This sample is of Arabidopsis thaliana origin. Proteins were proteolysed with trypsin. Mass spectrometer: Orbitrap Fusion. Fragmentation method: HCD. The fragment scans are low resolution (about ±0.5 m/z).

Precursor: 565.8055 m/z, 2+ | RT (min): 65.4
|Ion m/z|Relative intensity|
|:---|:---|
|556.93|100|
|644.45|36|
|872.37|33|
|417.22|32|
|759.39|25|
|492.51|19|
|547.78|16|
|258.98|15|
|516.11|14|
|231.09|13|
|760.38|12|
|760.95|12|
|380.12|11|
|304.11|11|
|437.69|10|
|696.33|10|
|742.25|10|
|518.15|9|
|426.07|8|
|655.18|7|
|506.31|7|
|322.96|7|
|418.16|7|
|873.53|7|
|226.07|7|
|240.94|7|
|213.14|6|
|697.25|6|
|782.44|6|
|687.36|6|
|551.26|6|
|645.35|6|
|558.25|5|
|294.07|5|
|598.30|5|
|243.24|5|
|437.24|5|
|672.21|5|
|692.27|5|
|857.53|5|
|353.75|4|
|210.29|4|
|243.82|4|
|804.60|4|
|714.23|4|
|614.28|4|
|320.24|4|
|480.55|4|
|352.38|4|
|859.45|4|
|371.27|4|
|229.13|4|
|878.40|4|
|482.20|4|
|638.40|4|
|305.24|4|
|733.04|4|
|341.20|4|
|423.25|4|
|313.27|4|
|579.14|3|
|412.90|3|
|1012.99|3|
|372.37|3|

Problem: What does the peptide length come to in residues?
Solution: Its length is 9 residues.

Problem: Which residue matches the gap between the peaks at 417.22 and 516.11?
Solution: The spacing comes out at 98.89. That corresponds to valine (V), residue mass 99.07.

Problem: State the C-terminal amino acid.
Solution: Residue: arginine (R).

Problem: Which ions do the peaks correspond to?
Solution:
231.09 a2
240.94 b2-H2O
258.98 b2
304.11 y2
380.12 y6^2
417.22 y3
418.16 y3 iso1
492.51 y8-H2O^2
516.11 y4
556.93 precursor-H2O^2
598.30 b5-NH3
644.45 y5
645.35 y5 iso1
696.33 b6-H2O
714.23 b6
742.25 y6-NH3
759.39 y6
760.38 y6 iso1
872.37 y7
873.53 y7 iso1

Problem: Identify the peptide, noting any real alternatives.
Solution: EELDKVIER - secure

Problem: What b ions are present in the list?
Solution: b2 and b6.

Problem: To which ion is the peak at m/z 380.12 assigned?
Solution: m/z 380.12 is due to y6^2, that is, the last 6 residues (DKVIER), charge 2+.